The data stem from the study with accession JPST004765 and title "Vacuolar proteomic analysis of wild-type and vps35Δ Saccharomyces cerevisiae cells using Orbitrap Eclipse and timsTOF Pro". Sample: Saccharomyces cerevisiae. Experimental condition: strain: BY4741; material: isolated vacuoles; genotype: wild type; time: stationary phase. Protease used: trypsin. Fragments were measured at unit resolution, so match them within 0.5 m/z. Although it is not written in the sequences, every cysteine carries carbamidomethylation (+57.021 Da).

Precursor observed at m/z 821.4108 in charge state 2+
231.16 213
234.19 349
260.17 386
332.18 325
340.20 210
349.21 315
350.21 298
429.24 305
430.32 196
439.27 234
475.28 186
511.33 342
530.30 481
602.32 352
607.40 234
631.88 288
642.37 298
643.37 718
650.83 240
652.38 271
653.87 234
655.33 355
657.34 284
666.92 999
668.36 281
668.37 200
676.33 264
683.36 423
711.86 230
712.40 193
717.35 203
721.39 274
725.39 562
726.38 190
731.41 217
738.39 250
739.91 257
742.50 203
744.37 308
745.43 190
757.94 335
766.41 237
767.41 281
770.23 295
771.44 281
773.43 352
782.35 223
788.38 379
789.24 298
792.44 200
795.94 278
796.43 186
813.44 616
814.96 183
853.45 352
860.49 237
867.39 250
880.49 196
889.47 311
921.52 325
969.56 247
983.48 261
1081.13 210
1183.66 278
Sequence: SLLNTLM(ox)GAGGVYDSK [0.99]
Modifications: oxidation on M7
Monoisotopic mass: 1640.8080 Da
Error: -0.6 ppm
Bonds covered: 8 of 15
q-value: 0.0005
Assigned peaks:
  234.19 y2
  349.21 y3
  668.36 y6
  725.39 y7
  796.43 y8
  853.45 y9
  721.39 y14(2+)
  642.37 b6
  983.48 y10-NH3
  511.33 b5-H2O
  726.38 y7+i